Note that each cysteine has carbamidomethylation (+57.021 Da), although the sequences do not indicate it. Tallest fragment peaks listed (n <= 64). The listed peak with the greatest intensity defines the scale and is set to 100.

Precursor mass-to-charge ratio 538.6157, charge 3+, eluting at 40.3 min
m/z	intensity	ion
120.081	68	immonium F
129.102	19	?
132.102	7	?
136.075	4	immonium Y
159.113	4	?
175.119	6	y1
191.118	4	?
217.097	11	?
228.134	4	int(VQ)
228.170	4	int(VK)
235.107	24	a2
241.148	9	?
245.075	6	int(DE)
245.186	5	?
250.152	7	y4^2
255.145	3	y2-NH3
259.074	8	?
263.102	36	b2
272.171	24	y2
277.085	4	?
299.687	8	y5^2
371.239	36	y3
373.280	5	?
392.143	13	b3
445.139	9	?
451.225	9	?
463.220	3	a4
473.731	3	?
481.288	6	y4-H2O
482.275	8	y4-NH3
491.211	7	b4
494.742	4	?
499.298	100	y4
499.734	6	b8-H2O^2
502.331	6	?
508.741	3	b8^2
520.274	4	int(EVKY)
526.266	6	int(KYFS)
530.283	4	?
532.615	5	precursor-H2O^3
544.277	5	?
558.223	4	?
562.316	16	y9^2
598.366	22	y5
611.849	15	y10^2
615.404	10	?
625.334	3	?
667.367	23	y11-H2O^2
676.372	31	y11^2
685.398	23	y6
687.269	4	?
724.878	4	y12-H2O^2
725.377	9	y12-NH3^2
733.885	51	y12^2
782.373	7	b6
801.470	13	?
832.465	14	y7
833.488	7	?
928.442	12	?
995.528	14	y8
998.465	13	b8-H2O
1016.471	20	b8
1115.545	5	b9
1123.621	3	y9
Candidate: FDEVKYFSVQVPR (confidence 0.99)
Theoretical neutral mass: 1612.8249 Da
Error: +0.2 ppm
Bonds covered: 12 of 12
Order not fixed by the main ion series: none

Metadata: Experimental condition: run type: standard. MS2 fragmentation method: HCD. These are synthetic peptides, not a digest.